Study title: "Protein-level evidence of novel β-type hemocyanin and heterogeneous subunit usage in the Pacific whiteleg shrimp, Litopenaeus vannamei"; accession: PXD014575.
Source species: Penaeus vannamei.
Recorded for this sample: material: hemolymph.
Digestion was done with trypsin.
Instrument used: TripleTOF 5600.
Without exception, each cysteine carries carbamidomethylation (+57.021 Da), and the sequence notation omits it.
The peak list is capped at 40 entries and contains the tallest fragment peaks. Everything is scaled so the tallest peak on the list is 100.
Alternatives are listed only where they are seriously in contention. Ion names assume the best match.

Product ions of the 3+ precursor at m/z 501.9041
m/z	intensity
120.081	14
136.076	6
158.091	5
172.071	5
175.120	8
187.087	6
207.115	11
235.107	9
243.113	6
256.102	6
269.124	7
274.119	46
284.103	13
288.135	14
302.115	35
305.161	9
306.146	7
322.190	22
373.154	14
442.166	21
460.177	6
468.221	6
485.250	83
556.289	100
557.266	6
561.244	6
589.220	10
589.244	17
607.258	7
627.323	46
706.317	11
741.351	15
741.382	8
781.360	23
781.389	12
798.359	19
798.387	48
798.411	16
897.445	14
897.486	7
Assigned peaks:
175.120	y1
322.190	y2
485.250	y3
556.289	y4
627.323	y5
741.382	y6
798.387	y7
897.445	y8
302.115	b2
373.154	b3
460.177	b4
607.258	b5
706.317	b6
158.091	y1-NH3
305.161	y2-NH3
468.221	y3-NH3
781.360	y7-NH3
284.103	b2-H2O
442.166	b4-H2O
589.244	b5-H2O
274.119	a2
172.071	internal GN
207.115	internal SF-CO
235.107	internal SF
288.135	internal ASF-H2O
306.146	internal ASF
120.081	Imm-F
136.076	Imm-Y
Assignment: DWASFVGNAAYFR
Confidence: high
Also possible: -
PTMs: none | Chemical formula: C71H94N18O19 | Monoisotopic mass: 1502.6943 Da | Precursor mass error: -2.5 ppm | Intensity explained: 84% | Backbone bonds with an ion: 11 of 12 | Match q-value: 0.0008 | Measured neutral mass: 1502.690 Da | Residues whose order the peaks leave open: D1-W2